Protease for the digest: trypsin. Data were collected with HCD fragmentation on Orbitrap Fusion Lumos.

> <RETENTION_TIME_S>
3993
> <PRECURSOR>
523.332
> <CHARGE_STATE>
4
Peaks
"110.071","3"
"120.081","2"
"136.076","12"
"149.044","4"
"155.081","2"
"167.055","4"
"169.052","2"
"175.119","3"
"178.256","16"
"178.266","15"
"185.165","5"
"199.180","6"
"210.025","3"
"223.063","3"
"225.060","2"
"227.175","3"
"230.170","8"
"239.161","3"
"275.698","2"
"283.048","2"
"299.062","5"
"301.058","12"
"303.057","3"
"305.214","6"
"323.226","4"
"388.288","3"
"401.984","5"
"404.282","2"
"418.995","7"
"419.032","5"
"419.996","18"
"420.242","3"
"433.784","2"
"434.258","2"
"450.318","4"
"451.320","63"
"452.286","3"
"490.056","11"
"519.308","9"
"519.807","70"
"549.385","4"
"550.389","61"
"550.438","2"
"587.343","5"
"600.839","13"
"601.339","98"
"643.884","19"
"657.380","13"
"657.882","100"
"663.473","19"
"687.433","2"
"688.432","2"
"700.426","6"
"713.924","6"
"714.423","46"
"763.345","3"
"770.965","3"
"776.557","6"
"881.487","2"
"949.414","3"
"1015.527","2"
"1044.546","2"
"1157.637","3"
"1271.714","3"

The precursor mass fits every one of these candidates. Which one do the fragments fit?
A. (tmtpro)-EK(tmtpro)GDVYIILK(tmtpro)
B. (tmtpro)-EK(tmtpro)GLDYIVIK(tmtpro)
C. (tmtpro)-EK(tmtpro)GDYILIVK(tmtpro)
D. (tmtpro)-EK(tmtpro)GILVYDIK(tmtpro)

The answer is (tmtpro)-EK(tmtpro)GDYILIVK(tmtpro), option C.

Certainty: firm
Fragment matches:
  657.88 b6^2
  601.34 b5^2
  519.81 b4^2
  451.32 y1
  550.39 y2
  714.42 b7^2
  663.47 y3
  136.08 imm(Y)
  776.56 y4
  305.21 whole tag
  199.18 internal IL-CO
  770.97 b8^2
  227.18 internal IL
  433.78 b2^2
  275.70 y2^2
  434.26 b1